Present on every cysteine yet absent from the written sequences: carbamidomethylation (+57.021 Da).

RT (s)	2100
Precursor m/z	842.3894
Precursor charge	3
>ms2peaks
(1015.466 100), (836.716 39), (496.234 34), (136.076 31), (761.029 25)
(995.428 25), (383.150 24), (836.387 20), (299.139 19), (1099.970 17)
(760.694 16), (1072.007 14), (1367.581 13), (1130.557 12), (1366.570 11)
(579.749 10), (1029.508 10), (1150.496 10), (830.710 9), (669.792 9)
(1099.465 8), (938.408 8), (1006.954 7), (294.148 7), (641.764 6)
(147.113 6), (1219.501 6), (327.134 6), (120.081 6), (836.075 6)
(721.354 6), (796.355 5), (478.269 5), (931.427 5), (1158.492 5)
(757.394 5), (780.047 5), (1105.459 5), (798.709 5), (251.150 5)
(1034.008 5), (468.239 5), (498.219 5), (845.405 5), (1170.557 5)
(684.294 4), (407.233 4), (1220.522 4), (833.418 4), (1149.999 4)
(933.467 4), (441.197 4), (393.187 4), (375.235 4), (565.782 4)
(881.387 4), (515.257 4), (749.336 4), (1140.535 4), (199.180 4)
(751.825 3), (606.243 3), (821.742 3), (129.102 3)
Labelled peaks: 375.235 = y3, 757.394 = y7, 1029.508 = y10, 515.257 = y10²⁺, 1130.557 = y11, 565.782 = y11²⁺, 1015.466 = y19²⁺, 1072.007 = y20²⁺, 1140.535 = y21²⁺, 760.694 = y21³⁺, 798.709 = y22³⁺, 383.150 = b3, 496.234 = b4, 606.243 = b10²⁺, 641.764 = b11²⁺, 1006.954 = y19-NH3²⁺, 468.239 = a4, 836.387 = prec-H2O³⁺, 836.716 = prec-NH3³⁺, 251.150 = internal-HL, 761.029 = y21³⁺ iso1
Putative peptide: MNHLPEDMENALTGSQSSHASLR, highly likely, 90%
Modified residues: none; Matched intensity: 52%; Residues whose order the peaks leave open: P5-N10, G14-Q16, S17-A20, S21-R23

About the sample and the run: The sample: run type: standard. Method used for fragmentation: HCD. The sample consists of synthetic peptides.